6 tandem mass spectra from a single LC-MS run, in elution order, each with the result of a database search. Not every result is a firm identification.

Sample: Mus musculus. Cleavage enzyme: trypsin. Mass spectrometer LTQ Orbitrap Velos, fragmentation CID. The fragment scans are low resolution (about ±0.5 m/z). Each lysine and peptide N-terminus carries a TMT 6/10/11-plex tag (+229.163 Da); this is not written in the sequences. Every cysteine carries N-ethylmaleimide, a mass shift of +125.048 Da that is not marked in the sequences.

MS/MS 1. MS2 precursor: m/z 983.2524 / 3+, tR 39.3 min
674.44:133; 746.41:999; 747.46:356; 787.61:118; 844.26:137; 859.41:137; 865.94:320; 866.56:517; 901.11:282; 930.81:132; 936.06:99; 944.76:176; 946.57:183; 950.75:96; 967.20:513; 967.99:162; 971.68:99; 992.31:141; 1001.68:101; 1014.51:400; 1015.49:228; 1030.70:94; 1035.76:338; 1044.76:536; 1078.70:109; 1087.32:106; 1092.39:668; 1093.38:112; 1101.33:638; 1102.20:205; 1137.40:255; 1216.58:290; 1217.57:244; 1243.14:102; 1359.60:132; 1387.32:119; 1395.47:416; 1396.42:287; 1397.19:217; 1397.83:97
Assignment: SKPQDSDKLNSLSIPSVSK selected as M+1
Est. probability: 98%
Assigned peaks: y5 (746.41) | b14 2+ (1101.33) | b13 2+ (1044.76) | y14 2+ (967.20) | b5 (1014.51) | y5 M+1 (747.46) | b13-H2O 2+ (1035.76) | y12 2+ (865.94) | b7 (1216.58) | b10 2+ (901.11) | y17 2+ (1137.40) | b7 M+1 (1217.57) | b5 M+1 (1015.49) | y7 (946.57) | b11 2+ (944.76) | y6 (859.41) | b9 2+ (844.26) | b2 (674.44) | b8 2+ (787.61) | b17 2+ (1243.14)

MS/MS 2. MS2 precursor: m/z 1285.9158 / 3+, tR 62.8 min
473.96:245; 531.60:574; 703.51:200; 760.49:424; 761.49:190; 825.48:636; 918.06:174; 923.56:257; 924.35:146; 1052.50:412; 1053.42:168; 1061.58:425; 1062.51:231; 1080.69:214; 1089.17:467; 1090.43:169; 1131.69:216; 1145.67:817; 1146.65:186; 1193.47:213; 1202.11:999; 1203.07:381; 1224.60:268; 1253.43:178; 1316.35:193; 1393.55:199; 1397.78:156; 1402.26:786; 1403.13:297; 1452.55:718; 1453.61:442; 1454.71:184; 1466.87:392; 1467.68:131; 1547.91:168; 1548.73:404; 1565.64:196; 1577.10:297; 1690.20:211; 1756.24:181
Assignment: DKEDDGGEDDDANCNLICGDEYGPETK selected as M+1
Est. probability: 90%
Assigned peaks: b17 2+ (1202.11) | b16 2+ (1145.67) | b20 2+ (1402.26) | y10 (1452.55) | b11 2+ (825.48) | b5 2+ (531.60) | b15 2+ (1089.17) | y10 M+1 (1453.61) | b5 (1061.58) | y5 (760.49) | y7 (1052.50) | b21 2+ (1466.87) | y25 2+ or b23 2+ (1577.10) | y9 (1224.60) | y6 (923.56) | b4 2+ (473.96) | b5 M+1 (1062.51) | b17-H2O 2+ or b17-NH3 2+ (1193.47) | b25 2+ (1690.20) | y4 (703.51) | b20-H2O 2+ or b20-NH3 2+ (1393.55) | y11 (1565.64) | b18 2+ (1316.35) | y5 M+1 (761.49) | y26 2+ (1756.24) | b13 2+ (918.06) | y7 M+1 (1053.42) | y22 2+ (1397.78)

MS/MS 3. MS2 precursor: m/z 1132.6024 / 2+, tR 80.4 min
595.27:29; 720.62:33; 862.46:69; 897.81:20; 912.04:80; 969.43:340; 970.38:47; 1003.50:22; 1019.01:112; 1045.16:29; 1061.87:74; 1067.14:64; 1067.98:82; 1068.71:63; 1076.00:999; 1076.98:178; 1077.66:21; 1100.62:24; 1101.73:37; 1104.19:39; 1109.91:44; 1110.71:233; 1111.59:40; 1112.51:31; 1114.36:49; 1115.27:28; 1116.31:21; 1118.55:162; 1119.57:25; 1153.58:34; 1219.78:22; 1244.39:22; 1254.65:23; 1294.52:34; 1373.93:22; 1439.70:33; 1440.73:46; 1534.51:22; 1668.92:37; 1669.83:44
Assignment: QAEMEGAVQ(deam)SIQGELSK
Est. probability: 35%
Next best: QAEMEGAVQSIQ(deam)GELSK (confidence 5%)
Same sequence; the site is what is uncertain.
Assigned peaks (top candidate): y7 (1003.50) | y9 (1219.78)

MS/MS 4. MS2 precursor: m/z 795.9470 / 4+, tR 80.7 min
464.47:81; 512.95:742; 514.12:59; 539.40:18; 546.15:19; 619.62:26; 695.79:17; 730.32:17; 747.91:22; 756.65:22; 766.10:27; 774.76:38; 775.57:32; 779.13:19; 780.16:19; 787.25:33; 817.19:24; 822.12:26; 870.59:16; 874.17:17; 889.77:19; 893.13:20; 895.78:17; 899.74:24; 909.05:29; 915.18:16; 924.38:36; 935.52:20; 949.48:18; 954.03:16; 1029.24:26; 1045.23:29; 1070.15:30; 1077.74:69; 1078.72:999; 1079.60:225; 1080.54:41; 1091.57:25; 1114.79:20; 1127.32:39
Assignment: YFPAGNIVNQGFFEENVPPPKK selected as M+1
Est. probability: 90%
Assigned peaks: b17 2+ (1078.72) | y5 2+ (512.95) | y4 2+ (464.47) | b18 2+ (1127.32) | y14 2+ (1045.23) | b16 2+ (1029.24) | y10 2+ (822.12) | b8 (1091.57)

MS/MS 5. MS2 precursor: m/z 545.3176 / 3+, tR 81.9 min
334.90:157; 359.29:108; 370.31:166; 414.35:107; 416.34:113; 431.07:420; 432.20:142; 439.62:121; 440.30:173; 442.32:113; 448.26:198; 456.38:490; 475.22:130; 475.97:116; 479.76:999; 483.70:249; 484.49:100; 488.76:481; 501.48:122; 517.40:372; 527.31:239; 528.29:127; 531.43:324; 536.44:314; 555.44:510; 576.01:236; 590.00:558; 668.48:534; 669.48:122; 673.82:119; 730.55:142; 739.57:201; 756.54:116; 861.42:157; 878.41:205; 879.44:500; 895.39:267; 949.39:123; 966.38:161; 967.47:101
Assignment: LVILANN(-nh3)CPALR
Est. probability: 35%
Next best: LVILAN(-nh3)NCPALR (confidence 35%)
Same sequence; the site is what is uncertain.
Assigned peaks (top candidate): b8 2+ (590.00) | b4 (668.48) | b3 (555.44) | y4 (456.38) | y7 (895.39) | y8 2+ (483.70) | y7-NH3 (878.41) | b5 (739.57) | y7 2+ (448.26) | y8 (966.38) | b11 2+ (730.55) | y8-NH3 (949.39) | b4 M+1 (669.48) | b10 2+ (673.82) | b2 (442.32) | y3 (359.29) | a2 (414.35) | y8 M+1 (967.47)

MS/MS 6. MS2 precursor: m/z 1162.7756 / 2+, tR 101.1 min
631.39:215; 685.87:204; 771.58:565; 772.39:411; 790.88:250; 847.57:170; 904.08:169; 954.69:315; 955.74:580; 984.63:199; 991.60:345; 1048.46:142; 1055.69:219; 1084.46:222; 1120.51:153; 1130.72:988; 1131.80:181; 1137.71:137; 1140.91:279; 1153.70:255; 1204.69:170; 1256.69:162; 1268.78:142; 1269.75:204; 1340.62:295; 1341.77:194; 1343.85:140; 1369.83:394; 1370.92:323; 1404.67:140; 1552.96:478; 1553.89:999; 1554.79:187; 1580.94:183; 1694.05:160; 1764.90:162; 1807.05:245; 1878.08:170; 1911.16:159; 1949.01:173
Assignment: LAKPLSSLTPLILAAK selected as M+1
Est. probability: 90%
Next best: LAKPLSSLTPLIIAAK selected as M+1 (confidence 10%)
The sequence fits with Ile and with Leu.
Assigned peaks (top candidate): y14 2+ (955.74) | b3 (771.58) | y13 (1552.96) | b9 (1369.83) | y15 2+ (991.60) | b9 M+1 (1370.92) | y7 (954.69) | y8 (1055.69) | y4 (631.39) | b8 (1268.78) | b7-H2O (1137.71)